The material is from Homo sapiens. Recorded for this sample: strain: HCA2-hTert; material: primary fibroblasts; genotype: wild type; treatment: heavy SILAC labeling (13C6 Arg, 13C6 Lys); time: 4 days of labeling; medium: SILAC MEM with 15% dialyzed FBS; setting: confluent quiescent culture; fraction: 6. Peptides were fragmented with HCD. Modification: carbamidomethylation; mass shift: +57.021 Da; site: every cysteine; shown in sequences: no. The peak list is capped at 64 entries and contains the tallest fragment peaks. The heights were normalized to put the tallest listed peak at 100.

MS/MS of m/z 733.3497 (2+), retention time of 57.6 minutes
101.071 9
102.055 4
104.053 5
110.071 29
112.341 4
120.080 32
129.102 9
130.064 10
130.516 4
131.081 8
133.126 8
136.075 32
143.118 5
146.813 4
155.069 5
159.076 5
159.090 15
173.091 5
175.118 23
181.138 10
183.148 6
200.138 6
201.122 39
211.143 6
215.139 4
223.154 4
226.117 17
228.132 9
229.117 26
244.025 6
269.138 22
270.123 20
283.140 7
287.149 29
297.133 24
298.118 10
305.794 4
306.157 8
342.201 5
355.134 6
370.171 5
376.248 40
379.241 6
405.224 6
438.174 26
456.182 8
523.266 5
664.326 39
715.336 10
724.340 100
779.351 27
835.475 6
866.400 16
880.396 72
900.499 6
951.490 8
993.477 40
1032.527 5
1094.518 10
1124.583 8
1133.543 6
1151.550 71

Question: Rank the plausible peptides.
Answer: QWGTLTDCVVMR [near certain, 99%]

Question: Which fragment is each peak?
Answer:
175.118: y1+
306.157: y2+
405.224: y3+
664.326: y5+
779.351: y6+
880.396: y7+
993.477: y8+
1094.518: y9+
1151.550: y10+
1133.543: y10-H2O+
297.133: b2-H2O+
298.118: b2-NH3+
355.134: b3-NH3+
456.182: b4-NH3+
101.071: a1+
287.149: a2+
724.340: precursor-H2O++
131.081: int GT-CO
159.076: int GT
215.139: int TL
104.053: imm M
159.090: imm W

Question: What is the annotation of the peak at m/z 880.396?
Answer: That's y7+ at m/z 880.396, in other words the last 7 residues (TDCVVMR), charge 1+.

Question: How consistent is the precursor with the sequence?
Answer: The expected m/z is 733.3500, making the error -0.3 ppm.